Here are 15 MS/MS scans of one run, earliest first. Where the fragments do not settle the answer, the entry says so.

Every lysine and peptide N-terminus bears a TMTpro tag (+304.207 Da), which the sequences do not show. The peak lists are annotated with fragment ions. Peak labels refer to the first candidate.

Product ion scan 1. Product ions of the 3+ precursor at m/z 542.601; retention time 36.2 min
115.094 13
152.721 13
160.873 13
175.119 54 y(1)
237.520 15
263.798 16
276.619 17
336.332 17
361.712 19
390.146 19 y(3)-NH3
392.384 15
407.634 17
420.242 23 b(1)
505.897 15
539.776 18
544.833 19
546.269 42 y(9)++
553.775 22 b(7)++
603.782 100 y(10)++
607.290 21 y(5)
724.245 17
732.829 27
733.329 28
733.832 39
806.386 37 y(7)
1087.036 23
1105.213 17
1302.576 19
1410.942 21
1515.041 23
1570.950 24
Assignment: DDREAQSICER (high, 99%)

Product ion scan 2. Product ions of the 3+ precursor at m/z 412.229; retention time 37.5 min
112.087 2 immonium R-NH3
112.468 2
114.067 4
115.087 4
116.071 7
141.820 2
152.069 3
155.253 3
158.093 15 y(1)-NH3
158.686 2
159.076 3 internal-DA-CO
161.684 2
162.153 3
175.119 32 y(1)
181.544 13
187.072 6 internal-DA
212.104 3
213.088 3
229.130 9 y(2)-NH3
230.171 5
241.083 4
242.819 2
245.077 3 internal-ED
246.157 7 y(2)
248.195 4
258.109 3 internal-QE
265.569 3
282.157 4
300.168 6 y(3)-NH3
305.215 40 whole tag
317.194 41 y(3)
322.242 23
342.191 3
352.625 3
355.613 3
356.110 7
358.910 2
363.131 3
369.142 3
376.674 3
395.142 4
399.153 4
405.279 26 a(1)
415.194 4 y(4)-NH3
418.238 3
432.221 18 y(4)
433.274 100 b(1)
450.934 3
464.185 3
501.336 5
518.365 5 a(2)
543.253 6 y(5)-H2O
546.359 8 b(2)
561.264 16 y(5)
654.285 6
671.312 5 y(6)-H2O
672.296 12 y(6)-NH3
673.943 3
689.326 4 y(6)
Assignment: QLQEDAAR (high, 99%)

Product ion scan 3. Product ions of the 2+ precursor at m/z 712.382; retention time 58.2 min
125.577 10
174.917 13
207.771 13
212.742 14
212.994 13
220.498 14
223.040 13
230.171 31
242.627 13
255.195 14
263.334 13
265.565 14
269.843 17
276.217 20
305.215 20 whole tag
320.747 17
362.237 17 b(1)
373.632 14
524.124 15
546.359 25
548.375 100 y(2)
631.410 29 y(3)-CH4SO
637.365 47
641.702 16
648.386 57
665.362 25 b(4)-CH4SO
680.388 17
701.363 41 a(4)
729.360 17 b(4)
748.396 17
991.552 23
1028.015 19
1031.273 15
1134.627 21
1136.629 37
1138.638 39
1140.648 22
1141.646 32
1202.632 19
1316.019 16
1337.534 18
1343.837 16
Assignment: GM[+15.9949]GYM[+15.9949]PK (fairly high, 90%)

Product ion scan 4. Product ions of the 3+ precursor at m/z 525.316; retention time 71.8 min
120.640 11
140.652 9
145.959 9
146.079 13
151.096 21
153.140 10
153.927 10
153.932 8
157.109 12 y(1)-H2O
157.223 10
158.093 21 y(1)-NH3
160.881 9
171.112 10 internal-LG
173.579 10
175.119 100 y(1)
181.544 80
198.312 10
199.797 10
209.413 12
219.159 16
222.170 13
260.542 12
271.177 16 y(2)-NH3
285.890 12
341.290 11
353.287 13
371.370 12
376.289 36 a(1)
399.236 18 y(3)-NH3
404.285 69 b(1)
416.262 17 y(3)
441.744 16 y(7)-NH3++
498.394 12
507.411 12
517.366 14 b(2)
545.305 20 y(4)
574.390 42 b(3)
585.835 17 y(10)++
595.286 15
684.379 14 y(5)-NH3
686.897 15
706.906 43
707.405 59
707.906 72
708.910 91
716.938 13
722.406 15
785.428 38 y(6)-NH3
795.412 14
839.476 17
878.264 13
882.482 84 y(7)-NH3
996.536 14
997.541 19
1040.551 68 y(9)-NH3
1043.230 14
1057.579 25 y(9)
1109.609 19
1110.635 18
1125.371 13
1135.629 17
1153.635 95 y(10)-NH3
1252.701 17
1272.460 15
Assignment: VLGTPTREQIR (high, 99%)

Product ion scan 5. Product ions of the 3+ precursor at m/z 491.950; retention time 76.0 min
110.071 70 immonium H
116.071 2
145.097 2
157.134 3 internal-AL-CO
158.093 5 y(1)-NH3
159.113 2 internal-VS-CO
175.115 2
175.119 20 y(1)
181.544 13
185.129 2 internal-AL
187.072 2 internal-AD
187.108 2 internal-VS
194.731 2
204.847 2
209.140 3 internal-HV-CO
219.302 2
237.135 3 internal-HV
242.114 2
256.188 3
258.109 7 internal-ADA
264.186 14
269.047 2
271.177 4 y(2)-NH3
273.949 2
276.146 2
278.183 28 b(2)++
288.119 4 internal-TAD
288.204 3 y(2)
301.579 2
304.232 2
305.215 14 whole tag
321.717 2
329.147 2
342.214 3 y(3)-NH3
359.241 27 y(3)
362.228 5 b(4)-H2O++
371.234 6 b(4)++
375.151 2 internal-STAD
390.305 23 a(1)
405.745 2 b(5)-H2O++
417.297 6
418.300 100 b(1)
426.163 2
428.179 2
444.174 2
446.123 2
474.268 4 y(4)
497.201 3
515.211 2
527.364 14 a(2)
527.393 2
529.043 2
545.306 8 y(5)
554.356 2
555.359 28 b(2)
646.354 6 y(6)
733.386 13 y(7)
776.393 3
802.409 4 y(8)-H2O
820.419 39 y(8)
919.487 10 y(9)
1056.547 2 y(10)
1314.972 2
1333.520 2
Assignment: LHVSSTADALR (high, 99%)

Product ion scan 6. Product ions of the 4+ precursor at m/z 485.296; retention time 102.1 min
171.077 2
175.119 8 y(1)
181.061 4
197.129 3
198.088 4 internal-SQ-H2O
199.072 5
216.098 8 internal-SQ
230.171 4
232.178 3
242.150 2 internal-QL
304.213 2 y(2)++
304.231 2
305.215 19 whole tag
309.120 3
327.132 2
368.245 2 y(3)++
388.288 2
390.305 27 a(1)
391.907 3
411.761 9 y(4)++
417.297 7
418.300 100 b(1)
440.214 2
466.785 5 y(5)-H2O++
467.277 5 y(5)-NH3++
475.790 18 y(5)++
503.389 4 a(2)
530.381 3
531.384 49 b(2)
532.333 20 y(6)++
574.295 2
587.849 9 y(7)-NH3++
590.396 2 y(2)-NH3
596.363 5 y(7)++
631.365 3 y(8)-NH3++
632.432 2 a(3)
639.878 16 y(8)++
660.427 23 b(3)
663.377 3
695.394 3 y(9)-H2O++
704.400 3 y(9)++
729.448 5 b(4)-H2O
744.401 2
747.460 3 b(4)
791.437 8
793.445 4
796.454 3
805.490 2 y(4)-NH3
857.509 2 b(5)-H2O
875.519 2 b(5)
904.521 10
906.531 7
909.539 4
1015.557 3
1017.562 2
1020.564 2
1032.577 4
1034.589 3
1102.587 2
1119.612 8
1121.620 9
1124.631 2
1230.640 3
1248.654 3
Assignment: LLESQLQSQKR (high, 99%)

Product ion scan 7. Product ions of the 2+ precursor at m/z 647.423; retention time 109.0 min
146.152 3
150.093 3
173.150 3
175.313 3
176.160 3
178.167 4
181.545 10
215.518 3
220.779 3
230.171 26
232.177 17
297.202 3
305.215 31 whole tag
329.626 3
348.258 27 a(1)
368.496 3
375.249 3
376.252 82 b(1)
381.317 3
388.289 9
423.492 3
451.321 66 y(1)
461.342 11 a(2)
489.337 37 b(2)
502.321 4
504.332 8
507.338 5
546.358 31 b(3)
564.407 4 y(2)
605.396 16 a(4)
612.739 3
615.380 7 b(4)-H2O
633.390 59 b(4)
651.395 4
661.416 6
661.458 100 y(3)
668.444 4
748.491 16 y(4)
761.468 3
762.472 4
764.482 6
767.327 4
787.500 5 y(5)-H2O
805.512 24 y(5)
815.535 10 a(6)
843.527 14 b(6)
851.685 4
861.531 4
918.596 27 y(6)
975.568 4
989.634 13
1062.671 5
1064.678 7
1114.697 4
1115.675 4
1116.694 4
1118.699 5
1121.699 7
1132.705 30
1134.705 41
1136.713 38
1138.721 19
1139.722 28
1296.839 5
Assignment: ALGSPLK (high, 99%)

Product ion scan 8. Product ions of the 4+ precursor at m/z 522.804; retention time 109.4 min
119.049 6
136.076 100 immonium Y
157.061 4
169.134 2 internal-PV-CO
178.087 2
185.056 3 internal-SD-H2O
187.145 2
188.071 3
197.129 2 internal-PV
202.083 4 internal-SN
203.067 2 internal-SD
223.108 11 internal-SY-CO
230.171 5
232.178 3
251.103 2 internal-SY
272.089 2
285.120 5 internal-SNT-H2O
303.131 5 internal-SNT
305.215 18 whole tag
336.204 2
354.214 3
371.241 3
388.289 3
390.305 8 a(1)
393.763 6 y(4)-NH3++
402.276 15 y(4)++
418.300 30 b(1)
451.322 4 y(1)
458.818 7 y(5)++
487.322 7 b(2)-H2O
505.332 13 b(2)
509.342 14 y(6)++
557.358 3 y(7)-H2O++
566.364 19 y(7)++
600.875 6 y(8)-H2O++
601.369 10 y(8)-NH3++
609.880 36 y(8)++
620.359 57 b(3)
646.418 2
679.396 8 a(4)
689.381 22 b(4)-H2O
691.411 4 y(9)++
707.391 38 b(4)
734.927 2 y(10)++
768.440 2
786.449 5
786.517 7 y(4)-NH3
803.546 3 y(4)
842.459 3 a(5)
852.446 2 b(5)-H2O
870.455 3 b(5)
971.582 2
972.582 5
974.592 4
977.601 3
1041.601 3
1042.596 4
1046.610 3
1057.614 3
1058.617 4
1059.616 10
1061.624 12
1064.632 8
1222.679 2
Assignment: LSDSYSNTLPVRK (high, 99%)

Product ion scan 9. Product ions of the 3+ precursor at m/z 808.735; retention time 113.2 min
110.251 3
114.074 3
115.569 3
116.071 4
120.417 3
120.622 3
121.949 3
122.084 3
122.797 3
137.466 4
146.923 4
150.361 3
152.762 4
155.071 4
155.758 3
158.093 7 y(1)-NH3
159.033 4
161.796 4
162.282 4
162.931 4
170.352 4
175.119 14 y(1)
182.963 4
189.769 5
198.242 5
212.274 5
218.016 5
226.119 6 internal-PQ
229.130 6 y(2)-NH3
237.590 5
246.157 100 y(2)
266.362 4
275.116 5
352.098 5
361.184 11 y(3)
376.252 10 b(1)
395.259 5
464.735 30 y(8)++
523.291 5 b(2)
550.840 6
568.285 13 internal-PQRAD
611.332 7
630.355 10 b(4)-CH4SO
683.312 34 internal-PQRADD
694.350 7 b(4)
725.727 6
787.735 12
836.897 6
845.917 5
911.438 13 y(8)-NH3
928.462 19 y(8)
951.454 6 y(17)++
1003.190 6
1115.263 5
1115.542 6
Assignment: AM[+15.9949]GNLQIDFADPQRADDAR (fairly high, 90%)

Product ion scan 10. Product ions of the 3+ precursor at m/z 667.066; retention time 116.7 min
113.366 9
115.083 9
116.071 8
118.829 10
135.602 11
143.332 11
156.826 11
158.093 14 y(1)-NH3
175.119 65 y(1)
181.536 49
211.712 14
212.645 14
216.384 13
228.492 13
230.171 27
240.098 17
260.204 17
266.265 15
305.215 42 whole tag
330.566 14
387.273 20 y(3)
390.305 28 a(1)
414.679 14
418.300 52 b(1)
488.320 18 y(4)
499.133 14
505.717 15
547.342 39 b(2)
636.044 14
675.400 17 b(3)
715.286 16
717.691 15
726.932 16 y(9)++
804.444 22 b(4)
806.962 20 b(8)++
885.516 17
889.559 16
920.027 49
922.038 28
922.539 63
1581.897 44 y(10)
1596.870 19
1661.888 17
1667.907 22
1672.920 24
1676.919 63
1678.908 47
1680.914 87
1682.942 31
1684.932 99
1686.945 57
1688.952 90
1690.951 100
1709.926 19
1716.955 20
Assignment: IEQEQKFTVIR (high, 99%)

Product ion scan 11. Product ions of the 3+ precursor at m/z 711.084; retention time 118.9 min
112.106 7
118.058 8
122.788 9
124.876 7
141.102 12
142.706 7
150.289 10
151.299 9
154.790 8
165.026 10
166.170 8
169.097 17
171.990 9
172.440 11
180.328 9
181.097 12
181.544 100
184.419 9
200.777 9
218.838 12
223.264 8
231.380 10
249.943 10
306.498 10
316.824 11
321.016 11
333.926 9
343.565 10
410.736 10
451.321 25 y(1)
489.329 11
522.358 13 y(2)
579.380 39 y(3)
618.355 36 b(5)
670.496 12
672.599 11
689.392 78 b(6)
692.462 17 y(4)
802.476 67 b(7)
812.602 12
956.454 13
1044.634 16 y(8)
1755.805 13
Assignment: GAAGGALPTSPSPALGAK (fairly high, 90%)

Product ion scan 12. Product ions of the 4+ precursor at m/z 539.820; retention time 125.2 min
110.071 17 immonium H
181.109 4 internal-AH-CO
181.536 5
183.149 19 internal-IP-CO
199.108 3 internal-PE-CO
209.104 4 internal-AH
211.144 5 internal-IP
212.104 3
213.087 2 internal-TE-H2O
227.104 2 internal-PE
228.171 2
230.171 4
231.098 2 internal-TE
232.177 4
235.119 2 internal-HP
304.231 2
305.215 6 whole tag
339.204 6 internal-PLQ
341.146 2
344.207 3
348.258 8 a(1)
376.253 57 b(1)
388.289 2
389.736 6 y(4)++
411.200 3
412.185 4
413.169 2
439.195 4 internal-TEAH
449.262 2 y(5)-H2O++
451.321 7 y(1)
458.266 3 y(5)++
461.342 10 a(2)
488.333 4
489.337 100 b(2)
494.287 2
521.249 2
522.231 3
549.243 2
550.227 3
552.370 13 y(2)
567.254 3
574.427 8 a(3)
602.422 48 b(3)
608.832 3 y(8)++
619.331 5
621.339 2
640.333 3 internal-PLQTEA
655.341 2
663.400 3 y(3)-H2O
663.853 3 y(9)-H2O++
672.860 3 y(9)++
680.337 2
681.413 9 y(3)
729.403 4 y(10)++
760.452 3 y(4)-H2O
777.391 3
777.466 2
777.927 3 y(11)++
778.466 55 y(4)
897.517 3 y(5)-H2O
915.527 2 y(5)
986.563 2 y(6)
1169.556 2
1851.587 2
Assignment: ALIPLQTEAHPETK (high, 99%)

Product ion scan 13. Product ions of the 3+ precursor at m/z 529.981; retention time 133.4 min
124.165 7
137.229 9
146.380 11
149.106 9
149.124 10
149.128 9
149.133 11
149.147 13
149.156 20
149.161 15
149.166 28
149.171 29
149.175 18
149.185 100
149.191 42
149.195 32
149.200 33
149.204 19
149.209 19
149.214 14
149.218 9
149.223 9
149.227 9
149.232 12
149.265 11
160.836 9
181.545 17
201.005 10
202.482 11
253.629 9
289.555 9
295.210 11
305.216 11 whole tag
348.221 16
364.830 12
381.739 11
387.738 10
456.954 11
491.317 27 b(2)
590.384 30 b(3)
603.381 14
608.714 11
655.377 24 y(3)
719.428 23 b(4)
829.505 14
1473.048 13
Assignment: SVVETLCTK (fairly high, 90%)

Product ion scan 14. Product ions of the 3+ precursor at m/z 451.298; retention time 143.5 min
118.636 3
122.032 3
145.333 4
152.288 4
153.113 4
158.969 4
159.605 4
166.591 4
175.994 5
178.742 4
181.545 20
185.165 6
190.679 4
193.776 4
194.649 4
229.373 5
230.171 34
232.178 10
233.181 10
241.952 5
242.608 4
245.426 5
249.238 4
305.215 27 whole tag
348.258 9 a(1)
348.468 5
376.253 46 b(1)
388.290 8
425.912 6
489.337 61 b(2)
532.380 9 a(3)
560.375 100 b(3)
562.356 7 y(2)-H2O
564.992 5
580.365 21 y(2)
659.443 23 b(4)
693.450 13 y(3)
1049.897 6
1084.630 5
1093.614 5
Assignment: ALAVLEK (medium, 80%); alternatively ALAVIEK (very low, 10%)

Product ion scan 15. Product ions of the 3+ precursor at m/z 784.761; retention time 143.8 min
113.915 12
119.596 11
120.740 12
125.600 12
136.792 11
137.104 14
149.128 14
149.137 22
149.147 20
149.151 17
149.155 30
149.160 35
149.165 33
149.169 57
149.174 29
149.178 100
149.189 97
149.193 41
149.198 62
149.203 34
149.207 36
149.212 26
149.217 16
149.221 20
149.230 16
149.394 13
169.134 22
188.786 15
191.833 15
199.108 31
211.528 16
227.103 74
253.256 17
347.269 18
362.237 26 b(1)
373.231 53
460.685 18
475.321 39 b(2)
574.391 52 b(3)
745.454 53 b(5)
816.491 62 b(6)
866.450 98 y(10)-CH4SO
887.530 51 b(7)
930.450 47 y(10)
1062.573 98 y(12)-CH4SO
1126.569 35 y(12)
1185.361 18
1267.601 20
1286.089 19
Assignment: GIVNGAAPELPVPTGGPM[+15.9949]AGAR (fairly high, 90%)

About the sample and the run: Taxon: Mus musculus. Recorded for this sample: strain: Ts65Dn x B6C3F1 offspring; material: cerebral cortex synaptic fraction; extract: Triton-insoluble synaptic fraction. The digestion used trypsin. The mass spectrometer was Orbitrap Fusion.